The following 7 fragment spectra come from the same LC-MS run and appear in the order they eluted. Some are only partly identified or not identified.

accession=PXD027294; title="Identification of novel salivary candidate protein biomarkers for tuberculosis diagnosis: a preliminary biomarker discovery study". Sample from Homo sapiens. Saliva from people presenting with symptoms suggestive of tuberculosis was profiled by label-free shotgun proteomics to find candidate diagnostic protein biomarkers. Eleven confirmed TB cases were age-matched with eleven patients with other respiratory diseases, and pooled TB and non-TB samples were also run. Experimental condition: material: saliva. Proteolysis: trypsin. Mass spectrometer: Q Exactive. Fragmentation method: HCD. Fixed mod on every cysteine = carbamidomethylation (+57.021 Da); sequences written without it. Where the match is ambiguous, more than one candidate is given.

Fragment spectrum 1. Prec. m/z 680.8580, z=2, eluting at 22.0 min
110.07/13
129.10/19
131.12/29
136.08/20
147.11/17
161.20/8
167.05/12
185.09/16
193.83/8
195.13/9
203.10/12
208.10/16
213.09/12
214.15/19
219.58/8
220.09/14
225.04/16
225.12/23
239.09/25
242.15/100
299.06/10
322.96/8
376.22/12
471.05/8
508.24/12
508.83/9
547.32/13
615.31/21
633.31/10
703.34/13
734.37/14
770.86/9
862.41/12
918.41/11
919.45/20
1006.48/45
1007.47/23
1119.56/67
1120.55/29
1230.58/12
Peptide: IQLSGQTEQTQK [confident, 99%]
Formula: C56H97N17O22
Precursor mass error: +1.5 ppm
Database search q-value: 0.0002
Taxon: Homo sapiens
Residues whose order the peaks leave open: I1-Q2, G5-Q6, T7-Q9, T10-Q11
Identified fragments:
| m/z | ion |
|---|---|
| 147.11 | y(1) |
| 376.22 | y(3) |
| 734.37 | y(6) |
| 919.45 | y(8) |
| 1006.48 | y(9) |
| 1119.56 | y(10) |
| 242.15 | b(2) |
| 129.10 | y(1)-H2O |
| 615.31 | y(5)-H2O |
| 225.12 | b(2)-NH3 |
| 214.15 | a(2) |

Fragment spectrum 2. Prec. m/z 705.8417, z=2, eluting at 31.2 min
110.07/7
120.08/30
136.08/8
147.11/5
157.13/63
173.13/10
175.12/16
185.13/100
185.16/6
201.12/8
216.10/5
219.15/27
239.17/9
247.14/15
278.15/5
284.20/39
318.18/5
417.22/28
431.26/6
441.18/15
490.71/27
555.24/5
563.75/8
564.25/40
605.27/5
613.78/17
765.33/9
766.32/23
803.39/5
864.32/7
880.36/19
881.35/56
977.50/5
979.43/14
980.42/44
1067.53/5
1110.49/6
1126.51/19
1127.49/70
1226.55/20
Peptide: ALVFVDN[Ammonia-loss]HDNQR [likely, 70%]
Identified fragments:
| m/z | ion |
|---|---|
| 175.12 | y(1) |
| 417.22 | y(3) |
| 766.32 | y(6) |
| 881.35 | y(7) |
| 441.18 | y(7)++ |
| 980.42 | y(8) |
| 490.71 | y(8)++ |
| 1127.49 | y(9) |
| 564.25 | y(9)++ |
| 1226.55 | y(10) |
| 613.78 | y(10)++ |
| 185.13 | b(2) |
| 284.20 | b(3) |
| 431.26 | b(4) |
| 864.32 | y(7)-NH3 |
| 555.24 | y(9)-H2O++ |
| 605.27 | y(10)-NH3++ |
| 157.13 | a(2) |
| 219.15 | internal VF-CO |
| 247.14 | internal VF |
| 110.07 | H immonium |
| 120.08 | F immonium |

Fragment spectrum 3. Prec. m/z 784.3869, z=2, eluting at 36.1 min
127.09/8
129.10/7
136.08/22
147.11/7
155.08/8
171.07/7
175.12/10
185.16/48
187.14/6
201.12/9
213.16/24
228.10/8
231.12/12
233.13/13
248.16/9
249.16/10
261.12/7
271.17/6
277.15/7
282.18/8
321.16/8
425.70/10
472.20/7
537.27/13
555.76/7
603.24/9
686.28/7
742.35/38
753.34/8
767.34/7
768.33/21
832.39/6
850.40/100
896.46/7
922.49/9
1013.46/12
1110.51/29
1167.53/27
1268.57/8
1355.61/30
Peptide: IVSTGPYPSESAMTK [confident, 99%]
Formula: C68H110N16O24S
Precursor mass error: -0.5 ppm
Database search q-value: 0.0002
Taxon: Homo sapiens
Residues whose order the peaks leave open: I1-V2, S9-E10, S11-M13
Identified fragments:
| m/z | ion |
|---|---|
| 147.11 | y(1) |
| 248.16 | y(2) |
| 537.27 | y(5) |
| 753.34 | y(7) |
| 850.40 | y(8) |
| 425.70 | y(8)++ |
| 1013.46 | y(9) |
| 1110.51 | y(10) |
| 555.76 | y(10)++ |
| 1167.53 | y(11) |
| 1268.57 | y(12) |
| 1355.61 | y(13) |
| 213.16 | b(2) |
| 129.10 | y(1)-H2O |
| 832.39 | y(8)-H2O |
| 282.18 | b(3)-H2O |
| 185.16 | a(2) |
| 127.09 | internal GP-CO |
| 155.08 | internal GP |
| 233.13 | internal PY-CO |
| 261.12 | internal PY |
| 603.24 | internal PSESAM |
| 136.08 | Y immonium |

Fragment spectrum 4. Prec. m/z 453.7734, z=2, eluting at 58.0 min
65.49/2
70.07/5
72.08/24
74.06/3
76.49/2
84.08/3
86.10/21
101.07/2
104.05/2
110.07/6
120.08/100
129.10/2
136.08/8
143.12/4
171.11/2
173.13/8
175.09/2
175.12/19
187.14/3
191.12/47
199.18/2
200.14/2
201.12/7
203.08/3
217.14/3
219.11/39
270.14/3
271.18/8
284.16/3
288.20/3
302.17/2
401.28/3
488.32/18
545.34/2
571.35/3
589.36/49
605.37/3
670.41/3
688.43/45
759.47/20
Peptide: FAVTSILR [confident, 99%]
Formula: C42H71N11O11
Precursor mass error: -1.3 ppm
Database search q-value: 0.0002
Taxon: Homo sapiens
Residues whose order the peaks leave open: none
Identified fragments:
| m/z | ion |
|---|---|
| 175.12 | y(1) |
| 288.20 | y(2) |
| 401.28 | y(3) |
| 488.32 | y(4) |
| 589.36 | y(5) |
| 688.43 | y(6) |
| 759.47 | y(7) |
| 219.11 | b(2) |
| 271.18 | y(2)-NH3 |
| 571.35 | y(5)-H2O |
| 191.12 | a(2) |
| 143.12 | internal AV-CO |
| 171.11 | internal AV |
| 173.13 | internal VT-CO |
| 201.12 | internal VT |
| 284.16 | internal TSI-H2O |
| 302.17 | internal TSI |
| 72.08 | V immonium |
| 74.06 | T immonium |
| 86.10 | L/I immonium |
| 120.08 | F immonium |

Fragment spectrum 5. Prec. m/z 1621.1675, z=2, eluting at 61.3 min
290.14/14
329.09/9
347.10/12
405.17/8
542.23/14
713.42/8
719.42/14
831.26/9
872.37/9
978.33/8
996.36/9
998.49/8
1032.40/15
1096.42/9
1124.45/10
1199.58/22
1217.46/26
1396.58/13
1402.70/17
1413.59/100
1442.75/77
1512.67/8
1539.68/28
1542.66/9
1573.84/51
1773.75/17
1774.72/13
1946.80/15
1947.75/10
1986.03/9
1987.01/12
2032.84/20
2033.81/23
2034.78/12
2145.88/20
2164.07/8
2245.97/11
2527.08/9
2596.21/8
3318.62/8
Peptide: EGCVCDAGFVLSGDTCVPVGQCGCLHDDR with an M+1 precursor [probable, 90%]
Formula: C129H202N40O48S5
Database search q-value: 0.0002
Taxon: Homo sapiens
Residues whose order the peaks leave open: E1-C3, V4-F9, S12-D14, T15-C16, P18-V19, G20-Q21, G23-L25, D28-R29
Identified fragments:
| m/z | ion |
|---|---|
| 290.14 | y(2) |
| 405.17 | y(3) |
| 542.23 | y(4) |
| 872.37 | y(7) |
| 1032.40 | y(8) |
| 1217.46 | y(10) |
| 1413.59 | y(12) |
| 1512.67 | y(13) |
| 1773.75 | y(15) |
| 2032.84 | y(18) |
| 2145.88 | y(19) |
| 347.10 | b(3) |
| 996.36 | b(9) |
| 1396.58 | y(12)-NH3 |
| 329.09 | b(3)-H2O |
| 831.26 | b(8)-H2O |
| 978.33 | b(9)-H2O |

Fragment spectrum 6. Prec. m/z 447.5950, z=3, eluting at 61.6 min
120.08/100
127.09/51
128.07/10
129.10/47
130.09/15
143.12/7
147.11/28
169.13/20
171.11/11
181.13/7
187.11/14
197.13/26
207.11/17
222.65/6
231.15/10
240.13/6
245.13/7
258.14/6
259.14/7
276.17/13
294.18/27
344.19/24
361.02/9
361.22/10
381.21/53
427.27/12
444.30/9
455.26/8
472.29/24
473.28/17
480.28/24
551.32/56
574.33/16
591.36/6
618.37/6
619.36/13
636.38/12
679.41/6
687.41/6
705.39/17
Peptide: no reliable match

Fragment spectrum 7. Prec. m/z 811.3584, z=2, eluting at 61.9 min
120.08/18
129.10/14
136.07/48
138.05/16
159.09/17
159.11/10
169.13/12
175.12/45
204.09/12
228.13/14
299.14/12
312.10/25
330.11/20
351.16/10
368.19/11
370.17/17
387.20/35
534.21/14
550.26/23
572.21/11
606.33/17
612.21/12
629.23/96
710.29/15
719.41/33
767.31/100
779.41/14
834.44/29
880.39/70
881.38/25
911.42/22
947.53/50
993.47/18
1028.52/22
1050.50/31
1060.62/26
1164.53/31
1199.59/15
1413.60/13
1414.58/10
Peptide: unassigned